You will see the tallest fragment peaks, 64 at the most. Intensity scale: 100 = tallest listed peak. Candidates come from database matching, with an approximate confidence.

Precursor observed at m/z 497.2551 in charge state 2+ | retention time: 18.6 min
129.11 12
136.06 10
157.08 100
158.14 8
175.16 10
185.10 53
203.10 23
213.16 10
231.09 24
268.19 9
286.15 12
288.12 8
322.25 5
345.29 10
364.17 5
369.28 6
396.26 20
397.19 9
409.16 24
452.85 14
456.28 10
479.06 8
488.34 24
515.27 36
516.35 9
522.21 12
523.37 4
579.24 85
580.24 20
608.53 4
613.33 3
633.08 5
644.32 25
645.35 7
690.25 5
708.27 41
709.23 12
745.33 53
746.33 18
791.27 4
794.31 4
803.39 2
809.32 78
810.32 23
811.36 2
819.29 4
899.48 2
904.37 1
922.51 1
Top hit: ALTEGLSM(ox)R
How sure: secure
Modified residues: oxidation on M8 | Calculated monoisotopic mass: 992.4961 Da | Share of listed intensity explained: 67% | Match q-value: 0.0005 | Organism: Mus musculus
Interpreted peaks: 157.08 is a2 or y1-H2O, 175.16 is y1, 185.10 is b2, 268.19 is b3-H2O, 286.15 is b3, 322.25 is y2, 396.26 is y7-H2O++, 409.16 is y3, 452.85 is y8-H2O++, 488.34 is p-H2O++, 522.21 is y4, 523.37 is y4 13C, 579.24 is y5, 580.24 is y5 13C, 644.32 is a7, 690.25 is y6-H2O, 708.27 is y6, 709.23 is y6 13C, 809.32 is y7, 810.32 is y7 13C, 819.29 is b8, 904.37 is y8-H2O, 922.51 is y8

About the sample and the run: Sample species: Mus musculus. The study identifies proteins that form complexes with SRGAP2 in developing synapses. Sample details: strain: Swiss; material: brain synaptic membrane fraction; time: postnatal day 15; extract: co-immunoprecipitation, on-bead tryptic digest. The protease here was trypsin. Instrument: Orbitrap Fusion, HCD. Low-resolution MS/MS; allow 0.5 m/z on fragment masses.